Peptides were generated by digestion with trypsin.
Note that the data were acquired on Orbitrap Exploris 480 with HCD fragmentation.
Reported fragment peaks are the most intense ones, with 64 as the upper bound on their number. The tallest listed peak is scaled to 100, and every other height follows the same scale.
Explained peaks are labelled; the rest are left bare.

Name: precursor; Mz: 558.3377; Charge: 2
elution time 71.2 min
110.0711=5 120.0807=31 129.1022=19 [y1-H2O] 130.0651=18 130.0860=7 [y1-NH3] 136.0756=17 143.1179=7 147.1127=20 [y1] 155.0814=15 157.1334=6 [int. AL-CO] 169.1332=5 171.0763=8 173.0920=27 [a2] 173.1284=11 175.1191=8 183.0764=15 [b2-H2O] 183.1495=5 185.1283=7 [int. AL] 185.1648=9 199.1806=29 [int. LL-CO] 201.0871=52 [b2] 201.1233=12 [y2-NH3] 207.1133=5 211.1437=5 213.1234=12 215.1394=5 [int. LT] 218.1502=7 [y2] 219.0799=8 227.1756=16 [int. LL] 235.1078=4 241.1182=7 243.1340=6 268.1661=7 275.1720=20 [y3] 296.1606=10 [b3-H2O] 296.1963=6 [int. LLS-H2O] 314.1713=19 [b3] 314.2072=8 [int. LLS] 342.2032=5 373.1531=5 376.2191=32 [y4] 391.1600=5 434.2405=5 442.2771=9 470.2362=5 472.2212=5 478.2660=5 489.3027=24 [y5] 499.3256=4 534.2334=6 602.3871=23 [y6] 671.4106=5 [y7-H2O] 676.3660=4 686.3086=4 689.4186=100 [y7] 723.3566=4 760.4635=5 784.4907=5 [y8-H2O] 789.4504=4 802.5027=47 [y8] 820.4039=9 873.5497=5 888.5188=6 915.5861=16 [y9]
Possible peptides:
- EALLSLLTGAK | 99%
Elemental formula: C50H90N12O16 | Calculated monoisotopic mass: 1114.6598 Da | Cleavages seen: 9 of 10